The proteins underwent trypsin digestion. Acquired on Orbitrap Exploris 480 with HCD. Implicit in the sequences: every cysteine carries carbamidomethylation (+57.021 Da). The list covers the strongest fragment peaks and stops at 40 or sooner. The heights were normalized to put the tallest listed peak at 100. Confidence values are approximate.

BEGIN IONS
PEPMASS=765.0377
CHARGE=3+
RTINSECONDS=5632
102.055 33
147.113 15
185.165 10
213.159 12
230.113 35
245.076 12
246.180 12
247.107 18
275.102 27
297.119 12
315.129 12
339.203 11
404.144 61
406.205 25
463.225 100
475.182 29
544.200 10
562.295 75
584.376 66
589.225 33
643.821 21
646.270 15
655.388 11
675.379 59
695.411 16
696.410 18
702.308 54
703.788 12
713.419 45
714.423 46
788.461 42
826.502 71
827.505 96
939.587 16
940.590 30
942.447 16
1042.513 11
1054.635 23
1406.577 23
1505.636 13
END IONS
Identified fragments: 406.205 y4 | 463.225 y5 +G | 562.295 y6 +V | 675.379 y7 +L | 788.461 y8 +I | 1406.577 b14 | 1505.636 b15 +V | 404.144 int SNSD | 102.055 imm E
Rank 1: AMSDAGLSNSDIDEVILVGGSSR
Assignment confidence: probable
Also possible: nothing close
PTMs: none; Chemical formula: C93H157N27O38S; Theoretical neutral mass: 2292.0904 Da; Intensity explained: 35%; Bond coverage: 6 of 22; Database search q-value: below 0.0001; Order taken from the database: A1-E14, G20-R23